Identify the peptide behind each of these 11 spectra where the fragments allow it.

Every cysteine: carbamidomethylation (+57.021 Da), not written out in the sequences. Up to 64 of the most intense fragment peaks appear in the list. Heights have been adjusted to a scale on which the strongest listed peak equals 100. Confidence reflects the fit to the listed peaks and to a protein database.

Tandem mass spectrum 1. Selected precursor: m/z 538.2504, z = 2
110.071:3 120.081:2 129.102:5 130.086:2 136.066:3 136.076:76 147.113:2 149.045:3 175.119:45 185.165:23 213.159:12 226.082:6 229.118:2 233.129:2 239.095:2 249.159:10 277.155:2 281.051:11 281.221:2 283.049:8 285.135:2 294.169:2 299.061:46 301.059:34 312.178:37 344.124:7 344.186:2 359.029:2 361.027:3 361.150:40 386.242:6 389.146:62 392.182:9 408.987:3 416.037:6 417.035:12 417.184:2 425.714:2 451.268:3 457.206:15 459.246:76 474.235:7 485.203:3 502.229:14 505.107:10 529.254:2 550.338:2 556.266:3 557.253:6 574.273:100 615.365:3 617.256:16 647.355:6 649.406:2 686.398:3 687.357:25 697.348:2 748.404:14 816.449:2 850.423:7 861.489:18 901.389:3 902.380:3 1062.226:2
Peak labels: Imm-H at 110.07; Imm-F at 120.08; Imm-Y at 136.08; y(1) at 175.12; b(2) at 226.08; int LD at 229.12; int YL-28 at 249.16; int YL at 277.16; int FH at 285.14; y(2)-18 at 294.17; y(2) at 312.18; y(5)^2 at 344.19; a(3) at 361.15; b(3) at 389.15; int YLD at 392.18; y(6)^2 at 425.71; y(3) at 459.25; a(4) at 474.24; b(4)-17 at 485.20; b(4) at 502.23; y(4)-18 at 556.27; y(4) at 574.27; b(5) at 617.26; y(5) at 687.36; y(6) at 850.42; b(7) at 901.39
First choice: [-17.0265]-QNYLDFHR
Certainty: 99%

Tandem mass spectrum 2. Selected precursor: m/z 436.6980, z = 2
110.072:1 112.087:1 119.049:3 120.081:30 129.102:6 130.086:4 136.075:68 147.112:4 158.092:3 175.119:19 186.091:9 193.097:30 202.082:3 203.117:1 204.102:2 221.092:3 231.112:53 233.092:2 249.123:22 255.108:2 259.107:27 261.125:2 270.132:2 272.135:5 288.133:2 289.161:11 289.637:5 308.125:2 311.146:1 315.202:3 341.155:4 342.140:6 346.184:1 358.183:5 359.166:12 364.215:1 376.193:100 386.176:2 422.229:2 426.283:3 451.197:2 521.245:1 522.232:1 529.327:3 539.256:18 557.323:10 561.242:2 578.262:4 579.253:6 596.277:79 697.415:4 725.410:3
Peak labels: Imm-R-17 at 112.09; Imm-F at 120.08; Imm-Y at 136.08; y(1)-17 at 158.09; y(1) at 175.12; int GY-28 at 193.10; int SN at 202.08; int GY at 221.09; a(2) at 249.12; b(2)-18 at 259.11; y(4)-18^2 at 261.13; y(4)^2 at 270.13; y(2)-17 at 272.14; y(2) at 289.16; y(5)-18^2 at 289.64; int GYS at 308.13; y(3)-18 at 358.18; y(3)-17 at 359.17; y(3) at 376.19; y(4)-18 at 521.25; y(4)-17 at 522.23; y(4) at 539.26; y(5)-18 at 578.26; y(5)-17 at 579.25; y(5) at 596.28
First choice: EFGYSNR
Certainty: 99%

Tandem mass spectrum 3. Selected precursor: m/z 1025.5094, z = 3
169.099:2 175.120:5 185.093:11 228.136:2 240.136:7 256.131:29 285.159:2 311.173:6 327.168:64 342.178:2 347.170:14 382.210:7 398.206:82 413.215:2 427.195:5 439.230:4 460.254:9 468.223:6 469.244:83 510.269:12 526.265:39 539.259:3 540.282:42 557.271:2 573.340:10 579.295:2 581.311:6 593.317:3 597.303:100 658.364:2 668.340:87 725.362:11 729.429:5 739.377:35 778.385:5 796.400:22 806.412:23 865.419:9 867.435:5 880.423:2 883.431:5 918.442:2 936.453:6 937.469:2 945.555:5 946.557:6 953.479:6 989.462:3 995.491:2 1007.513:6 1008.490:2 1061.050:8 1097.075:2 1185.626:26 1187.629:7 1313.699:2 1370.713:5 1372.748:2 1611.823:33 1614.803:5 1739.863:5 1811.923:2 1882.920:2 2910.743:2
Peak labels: int AP at 169.10; y(1) at 175.12; b(2) at 185.09; a(3) at 228.14; int AAP at 240.14; b(3) at 256.13; int QGV at 285.16; int AAPA at 311.17; b(4) at 327.17; y(3) at 347.17; int PAAAA at 382.21; b(5) at 398.21; int PGSGGA at 427.20; int PAAAAG at 439.23; y(4) at 460.25; b(6) at 469.24; b(7) at 526.27; y(5) at 573.34; b(8)-18 at 579.30; y(12)^2 at 593.32; b(8) at 597.30; b(9) at 668.34; b(10) at 725.36; y(7) at 729.43; y(18)^2 at 806.41; b(12)-18 at 865.42; b(12) at 883.43; b(13)-18 at 936.45; y(25)^2 at 1061.05; y(12) at 1185.63; y(14) at 1313.70; y(15) at 1370.71; y(18) at 1611.82; y(20) at 1739.86
First choice: [+42.0106]-AAAAAAGAAGSAAPAAAAGAPGSGGAPSGSQGVLIGDR
Certainty: 75%
Could also be: [+42.0106]-AAAAAAGAAGASAPAAAAGAPGSGGAPSGSQGVLIGDR (prob. 15%)
The order of two neighbouring residues is in doubt.

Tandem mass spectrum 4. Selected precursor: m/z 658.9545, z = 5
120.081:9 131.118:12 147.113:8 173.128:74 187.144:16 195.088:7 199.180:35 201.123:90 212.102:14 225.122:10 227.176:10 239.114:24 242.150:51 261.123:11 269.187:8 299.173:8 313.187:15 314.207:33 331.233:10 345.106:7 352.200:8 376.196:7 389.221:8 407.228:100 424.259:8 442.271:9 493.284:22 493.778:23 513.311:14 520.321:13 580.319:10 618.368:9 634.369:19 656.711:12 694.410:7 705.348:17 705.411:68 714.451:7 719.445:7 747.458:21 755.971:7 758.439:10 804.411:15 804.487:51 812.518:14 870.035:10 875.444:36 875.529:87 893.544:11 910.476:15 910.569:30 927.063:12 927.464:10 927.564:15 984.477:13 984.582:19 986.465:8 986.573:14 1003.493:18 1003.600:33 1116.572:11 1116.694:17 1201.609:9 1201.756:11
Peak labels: y(1) at 147.11; y(3)-18 at 389.22; y(3) at 407.23; y(9)-17^2 at 493.78; y(4) at 520.32
First choice: [+42.0106]-GDPRTEWQLNAHRDKKSLLQAVANLPYK
Certainty: 60%
Could also be: other (prob. 40%)

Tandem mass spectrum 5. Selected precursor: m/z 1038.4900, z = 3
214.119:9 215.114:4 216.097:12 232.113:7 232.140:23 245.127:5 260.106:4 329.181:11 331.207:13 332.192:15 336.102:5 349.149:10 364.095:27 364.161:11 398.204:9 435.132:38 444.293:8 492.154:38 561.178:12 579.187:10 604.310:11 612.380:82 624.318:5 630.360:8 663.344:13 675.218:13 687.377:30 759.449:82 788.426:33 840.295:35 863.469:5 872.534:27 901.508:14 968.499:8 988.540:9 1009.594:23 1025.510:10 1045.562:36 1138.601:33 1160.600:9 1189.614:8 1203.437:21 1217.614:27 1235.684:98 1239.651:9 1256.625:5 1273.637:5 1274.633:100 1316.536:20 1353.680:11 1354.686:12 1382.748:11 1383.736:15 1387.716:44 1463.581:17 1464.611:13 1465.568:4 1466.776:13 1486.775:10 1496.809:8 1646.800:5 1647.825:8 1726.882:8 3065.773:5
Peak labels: y(2)-17 at 215.11; int GTG at 216.10; y(2) at 232.14; y(3) at 331.21; int SNF at 349.15; int PEH at 364.16; y(4) at 444.29; y(6) at 612.38; y(7) at 759.45; y(8) at 872.53; y(9) at 1009.59; y(11) at 1235.68; y(12) at 1382.75; y(13) at 1496.81
First choice: [+43.0058]-CDNGTGFVKCGYAGSNFPEHIFPALVGR
Certainty: 90%

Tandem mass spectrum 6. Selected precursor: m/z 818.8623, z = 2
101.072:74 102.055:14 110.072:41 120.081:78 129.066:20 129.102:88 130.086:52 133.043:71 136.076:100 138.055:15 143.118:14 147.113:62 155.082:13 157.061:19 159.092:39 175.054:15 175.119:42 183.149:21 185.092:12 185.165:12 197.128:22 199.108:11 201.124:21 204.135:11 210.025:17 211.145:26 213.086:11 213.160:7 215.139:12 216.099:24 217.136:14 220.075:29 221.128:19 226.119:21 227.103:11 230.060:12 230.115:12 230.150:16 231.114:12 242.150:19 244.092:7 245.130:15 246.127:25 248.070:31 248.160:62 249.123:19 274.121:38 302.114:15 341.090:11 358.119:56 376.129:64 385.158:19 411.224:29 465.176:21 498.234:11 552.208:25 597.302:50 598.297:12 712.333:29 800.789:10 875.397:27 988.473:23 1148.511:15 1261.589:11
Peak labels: Imm-Q at 101.07; y(1)-18 at 129.10; y(1)-17 at 130.09; a(1) at 133.04; Imm-Y at 136.08; y(1) at 147.11; Imm-W at 159.09; int SQ at 216.10; a(2) at 220.08; b(2)-18 at 230.06; y(2)-18 at 230.15; int QL at 242.15; int LC-28 at 246.13; b(2) at 248.07; y(2) at 248.16; int LC at 274.12; int DW at 302.11; b(3)-18 at 358.12; b(3) at 376.13; y(3) at 411.22; int YDW at 465.18; y(4) at 597.30; y(5) at 712.33; y(6) at 875.40; y(7) at 988.47; y(8) at 1148.51; y(9) at 1261.59
First choice: CSQLCLYDWYTK
Certainty: 99%

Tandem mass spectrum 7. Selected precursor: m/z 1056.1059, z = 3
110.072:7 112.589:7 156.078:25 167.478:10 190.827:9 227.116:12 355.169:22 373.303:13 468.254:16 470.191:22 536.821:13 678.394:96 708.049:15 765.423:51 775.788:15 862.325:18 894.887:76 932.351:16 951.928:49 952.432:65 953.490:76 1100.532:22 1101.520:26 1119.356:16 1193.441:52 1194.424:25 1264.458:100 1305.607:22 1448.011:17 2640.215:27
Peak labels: Imm-H at 110.07; y(1) at 156.08; y(2) at 227.12; y(3) at 355.17; y(4) at 468.25; int PQED at 470.19; y(6) at 678.39; y(7) at 765.42; b(7) at 862.33; y(16)-17^2 at 894.89; y(17)^2 at 951.93; y(17)^2 13C at 952.43; y(9) at 953.49; y(10) at 1100.53; b(10) at 1193.44; b(11) at 1264.46
First choice: SSEEHEYSDEAPQEDEGFM[+15.9949]GMSPLLQAH
Certainty: 90%

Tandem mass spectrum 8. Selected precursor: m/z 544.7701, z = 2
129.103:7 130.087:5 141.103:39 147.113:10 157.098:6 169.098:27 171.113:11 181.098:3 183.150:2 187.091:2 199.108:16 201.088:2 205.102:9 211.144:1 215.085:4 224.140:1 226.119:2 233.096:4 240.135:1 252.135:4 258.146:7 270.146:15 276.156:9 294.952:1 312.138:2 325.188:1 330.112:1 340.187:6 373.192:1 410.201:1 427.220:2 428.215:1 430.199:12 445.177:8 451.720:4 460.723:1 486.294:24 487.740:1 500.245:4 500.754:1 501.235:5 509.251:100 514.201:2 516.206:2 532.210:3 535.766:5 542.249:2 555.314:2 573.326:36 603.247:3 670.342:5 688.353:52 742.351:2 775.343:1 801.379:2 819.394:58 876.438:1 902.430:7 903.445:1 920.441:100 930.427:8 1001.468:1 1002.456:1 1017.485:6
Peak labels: y(1)-18 at 129.10; y(1)-17 at 130.09; a(2) at 141.10; y(1) at 147.11; b(2) at 169.10; int PT-28 at 171.11; int PT-18 at 181.10; int PL-28 at 183.15; int PT at 199.11; int TM-28 at 205.10; int PL at 211.14; int TM-18 at 215.09; int TM at 233.10; b(3)-18 at 252.14; y(2)-18 at 258.15; b(3) at 270.15; y(2) at 276.16; int PLE at 340.19; y(7)^2 at 410.20; int SPLE at 427.22; int PTMD at 445.18; y(8)-18^2 at 451.72; y(8)^2 at 460.72; y(4) at 486.29; y(9)-18^2 at 500.25; y(9)^2 at 509.25; int PTMDS at 532.21; p-18^2 at 535.77; y(5)-18 at 555.31; y(5) at 573.33; b(6) at 603.25; y(6)-18 at 670.34; y(6) at 688.35; y(7)-18 at 801.38; y(7) at 819.39; y(8)-18 at 902.43; y(8) at 920.44
First choice: APTMDSPLEK
Certainty: 99%

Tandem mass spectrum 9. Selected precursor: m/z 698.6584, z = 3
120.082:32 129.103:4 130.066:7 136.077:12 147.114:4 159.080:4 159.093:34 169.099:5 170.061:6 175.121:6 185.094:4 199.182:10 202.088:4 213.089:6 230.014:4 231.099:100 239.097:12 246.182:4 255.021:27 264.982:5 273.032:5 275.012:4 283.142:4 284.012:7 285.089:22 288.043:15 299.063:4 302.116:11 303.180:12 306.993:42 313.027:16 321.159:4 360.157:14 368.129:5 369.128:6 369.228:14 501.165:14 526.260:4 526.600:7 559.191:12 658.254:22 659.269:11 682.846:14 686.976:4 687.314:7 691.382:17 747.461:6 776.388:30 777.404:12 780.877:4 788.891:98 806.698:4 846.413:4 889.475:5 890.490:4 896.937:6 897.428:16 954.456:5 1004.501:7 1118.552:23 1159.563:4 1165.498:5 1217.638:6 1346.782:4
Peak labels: Imm-F at 120.08; Imm-W at 159.09; y(1) at 175.12; b(2) at 302.12; y(2) at 303.18; int PDF at 360.16; y(11)^2 at 682.85; y(6) at 776.39; y(13)^2 at 788.89; y(14)^2 at 846.41; y(7) at 889.48; y(15)^2 at 896.94; y(16)^2 at 954.46; y(8) at 1004.50; y(9) at 1118.55; y(10) at 1217.64
First choice: WDTDPDFVNDISEKEQR
Certainty: 99%

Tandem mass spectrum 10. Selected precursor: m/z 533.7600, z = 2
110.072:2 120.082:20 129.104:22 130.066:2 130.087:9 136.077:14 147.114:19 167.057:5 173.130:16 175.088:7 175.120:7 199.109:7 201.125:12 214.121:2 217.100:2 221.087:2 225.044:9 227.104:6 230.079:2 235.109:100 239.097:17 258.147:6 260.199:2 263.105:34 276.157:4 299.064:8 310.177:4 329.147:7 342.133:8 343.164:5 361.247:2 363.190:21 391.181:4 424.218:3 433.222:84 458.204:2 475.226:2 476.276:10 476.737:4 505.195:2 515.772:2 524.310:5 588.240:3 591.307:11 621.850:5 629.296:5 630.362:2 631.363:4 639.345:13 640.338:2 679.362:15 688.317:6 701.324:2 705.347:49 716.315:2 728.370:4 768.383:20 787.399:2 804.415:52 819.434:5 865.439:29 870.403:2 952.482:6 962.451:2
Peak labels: Imm-F at 120.08; y(1)-18 at 129.10; y(1)-17 at 130.09; y(1) at 147.11; int IS-28 at 173.13; int IS at 201.13; int VN at 214.12; int ND at 230.08; a(2) at 235.11; y(2)-18 at 258.15; b(2) at 263.11; y(2) at 276.16; int VND at 329.15; int NDI at 343.16; y(3) at 363.19; b(4)-18 at 458.20; y(4) at 476.28; y(5) at 591.31; y(6)-17 at 688.32; y(6) at 705.35; y(7) at 804.42
First choice: DFVNDISEK
Certainty: 99%

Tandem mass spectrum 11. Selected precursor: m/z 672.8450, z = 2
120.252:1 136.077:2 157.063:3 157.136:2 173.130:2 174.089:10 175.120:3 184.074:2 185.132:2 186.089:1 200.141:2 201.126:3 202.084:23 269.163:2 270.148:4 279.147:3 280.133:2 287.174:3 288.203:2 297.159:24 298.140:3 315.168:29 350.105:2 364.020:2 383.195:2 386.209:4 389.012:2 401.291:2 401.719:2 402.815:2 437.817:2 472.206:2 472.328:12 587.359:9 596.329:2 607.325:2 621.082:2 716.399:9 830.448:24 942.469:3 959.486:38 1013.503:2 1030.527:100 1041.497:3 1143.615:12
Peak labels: int IA-28 at 157.14; int SI-28 at 173.13; a(2) at 174.09; y(1) at 175.12; b(2)-18 at 184.07; int IA at 185.13; int SI at 201.13; b(2) at 202.08; a(3) at 287.17; y(2) at 288.20; b(3)-18 at 297.16; b(3)-17 at 298.14; b(3) at 315.17; b(4) at 386.21; y(3) at 401.29; y(4) at 472.33; y(5) at 587.36; y(6) at 716.40; y(7) at 830.45; y(8)-17 at 942.47; y(8) at 959.49; y(9)-17 at 1013.50; y(9) at 1030.53; y(10) at 1143.62
First choice: NSIAENEDALLR
Certainty: 99%

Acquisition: The sample derives from Homo sapiens. The method of fragmentation was HCD.